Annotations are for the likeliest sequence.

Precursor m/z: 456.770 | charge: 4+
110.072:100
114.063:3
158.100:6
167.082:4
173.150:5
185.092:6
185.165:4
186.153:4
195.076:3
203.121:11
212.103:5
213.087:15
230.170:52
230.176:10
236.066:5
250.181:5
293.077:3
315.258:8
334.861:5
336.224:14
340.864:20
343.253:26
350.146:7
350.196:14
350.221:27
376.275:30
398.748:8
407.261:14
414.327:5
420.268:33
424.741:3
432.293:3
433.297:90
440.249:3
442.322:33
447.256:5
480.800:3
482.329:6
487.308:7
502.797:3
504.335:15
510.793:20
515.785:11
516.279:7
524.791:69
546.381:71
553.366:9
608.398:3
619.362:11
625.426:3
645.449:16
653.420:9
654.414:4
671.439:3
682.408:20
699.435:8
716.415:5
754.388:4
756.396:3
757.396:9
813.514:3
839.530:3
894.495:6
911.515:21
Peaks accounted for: immonium H = 110.072; internal PD-CO = 185.092; internal PD = 213.087; whole tag = 230.170; b2++ = 250.181; a1 = 315.258; b1 = 343.253; internal PDH = 350.146; b7+++ = 350.196; b4++ = 350.221; y1 = 376.275; b5++ = 398.748; y2 = 433.297; b6-H2O++ = 447.256; b2-NH3 = 482.329; b7-H2O++ = 515.785; b7-NH3++ = 516.279; b7++ = 524.791; y3 = 546.381; b3-NH3 = 553.366; y4 = 645.449; a4 = 671.439; b4-NH3 = 682.408; b4 = 699.435; b6-NH3 = 894.495; b6 = 911.515
Best candidate: (tmt)-LRAEPDHMVLGK(tmt), 0.99
Calculated mass: 1823.0493 Da
Bonds covered: 10 of 11
Species: Homo sapiens
Observed mass: 1823.051 Da
Residues whose order the peaks leave open: A3-E4

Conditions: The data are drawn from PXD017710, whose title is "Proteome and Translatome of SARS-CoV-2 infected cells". The material is from Homo sapiens. The sample: run type: fraction series; material: cells; fraction: 5. Protein cleavage by trypsin. Spectra were acquired by HCD fragmentation; the instrument was Q Exactive HF.